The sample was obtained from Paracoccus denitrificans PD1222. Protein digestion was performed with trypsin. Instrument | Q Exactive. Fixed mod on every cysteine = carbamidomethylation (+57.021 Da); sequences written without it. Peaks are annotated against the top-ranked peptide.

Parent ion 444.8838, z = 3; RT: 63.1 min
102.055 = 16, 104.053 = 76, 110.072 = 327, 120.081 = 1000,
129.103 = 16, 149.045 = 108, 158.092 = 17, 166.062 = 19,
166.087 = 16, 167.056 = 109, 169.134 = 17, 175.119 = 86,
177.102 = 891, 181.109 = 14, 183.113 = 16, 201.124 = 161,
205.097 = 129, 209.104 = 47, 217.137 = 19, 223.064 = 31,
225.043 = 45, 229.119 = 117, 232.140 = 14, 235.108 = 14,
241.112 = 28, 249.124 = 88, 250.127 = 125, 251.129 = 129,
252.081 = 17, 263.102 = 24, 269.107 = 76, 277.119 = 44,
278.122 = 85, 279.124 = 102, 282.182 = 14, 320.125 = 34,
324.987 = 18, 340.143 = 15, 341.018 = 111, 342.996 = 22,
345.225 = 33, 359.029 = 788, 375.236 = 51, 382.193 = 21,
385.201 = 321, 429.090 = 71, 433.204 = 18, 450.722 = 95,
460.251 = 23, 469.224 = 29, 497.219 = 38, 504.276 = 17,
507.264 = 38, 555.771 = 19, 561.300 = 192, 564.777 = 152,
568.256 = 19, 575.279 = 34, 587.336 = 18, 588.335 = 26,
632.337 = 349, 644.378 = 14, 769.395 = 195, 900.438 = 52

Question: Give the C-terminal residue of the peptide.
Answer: Arginine, written R.

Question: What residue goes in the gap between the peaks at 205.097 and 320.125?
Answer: The gap amounts to 115.028; the matching residue is aspartate (D) at residue mass 115.027.

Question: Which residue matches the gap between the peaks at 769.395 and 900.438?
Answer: That is a gap of 131.043, so it matches methionine (M) (residue mass 131.040).

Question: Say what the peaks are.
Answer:
* 175.119 = y1 +R
* 375.236 = y3 +SI
* 504.276 = y4 +E
* 561.300 = y5 +G
* 632.337 = y6 +A
* 769.395 = y7 +H
* 385.201 = y7++
* 900.438 = y8 +M
* 450.722 = y8++
* 507.264 = y9++ +L
* 564.777 = y10++ +D
* 205.097 = b2 +GF
* 320.125 = b3 +D
* 433.204 = b4 +L
* 158.092 = y1-NH3
* 555.771 = y10-H2O++
* 177.102 = a2
* 181.109 = HA-CO internal
* 183.113 = SI-H2O internal
* 201.124 = SI internal
* 209.104 = HA internal
* 229.119 = DL internal
* 235.108 = FD-CO internal
* 241.112 = MH-CO internal
* 263.102 = FD internal
* 269.107 = MH internal
* 340.143 = MHA internal
* 382.193 = LMH internal
* 497.219 = DLMH internal
* 102.055 = Imm-E
* 104.053 = Imm-M
* 110.072 = Imm-H
* 120.081 = Imm-F

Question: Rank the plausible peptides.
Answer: GFDLMHAGESIR (very strong)